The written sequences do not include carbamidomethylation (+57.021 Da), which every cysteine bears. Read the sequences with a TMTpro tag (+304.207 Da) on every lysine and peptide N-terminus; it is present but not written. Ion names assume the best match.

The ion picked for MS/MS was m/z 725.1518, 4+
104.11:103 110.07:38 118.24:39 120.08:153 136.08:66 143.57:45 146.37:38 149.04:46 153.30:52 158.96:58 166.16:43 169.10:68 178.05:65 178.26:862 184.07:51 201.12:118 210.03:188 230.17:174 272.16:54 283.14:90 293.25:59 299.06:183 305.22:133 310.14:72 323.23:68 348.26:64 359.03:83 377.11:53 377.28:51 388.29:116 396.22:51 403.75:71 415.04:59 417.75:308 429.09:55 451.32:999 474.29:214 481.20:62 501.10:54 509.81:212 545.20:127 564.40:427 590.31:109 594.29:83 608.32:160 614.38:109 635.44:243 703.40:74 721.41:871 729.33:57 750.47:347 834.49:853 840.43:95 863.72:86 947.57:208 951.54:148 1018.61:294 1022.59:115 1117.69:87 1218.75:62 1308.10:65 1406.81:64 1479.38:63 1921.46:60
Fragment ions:
451.32: y1 +K
564.40: y2 +L
635.44: y3 +A
750.47: y4 +D
951.54: y6 +NS
1022.59: y7 +A
840.43: y13++
608.32: b3 +ESS
721.41: b4 +L
834.49: b5 +I
947.57: b6 +L
1018.61: b7 +A
1117.69: b8 +V
590.31: b3-H2O
703.40: b4-H2O
169.10: PA internal
201.12: SL internal
272.16: AVT internal
283.14: PAN internal
377.11: NM(ox)D internal
545.20: PANM(ox)D internal
305.22: cleaved tag
Proposed sequence: ESSLILAVTPANM(ox)DLANSDALK (99%)
Modified residues: oxidation on M13
Molecular formula: C113[13C]14H215N27[15N]4O42S
Monoisotopic mass: 2896.5713 Da
Share of listed intensity explained: 56%
Bond coverage: 13 of 21
From protein: Dynamin-2 (Dnm2, P39054)
Residues: 167-188
Protein's organism: Mus musculus
Observed mass: 2896.578 Da
Order not fixed by the main ion series: E1-S3, P10-L15, N17-S18

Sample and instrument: The sample analysed here came from Mus musculus. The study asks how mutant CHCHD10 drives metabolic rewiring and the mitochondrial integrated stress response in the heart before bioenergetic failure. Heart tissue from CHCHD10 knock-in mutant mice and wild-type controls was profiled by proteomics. Experimental condition: material: heart. For digestion, trypsin was used. Tandem mass spectra were obtained on Orbitrap Fusion Lumos by means of HCD fragmentation.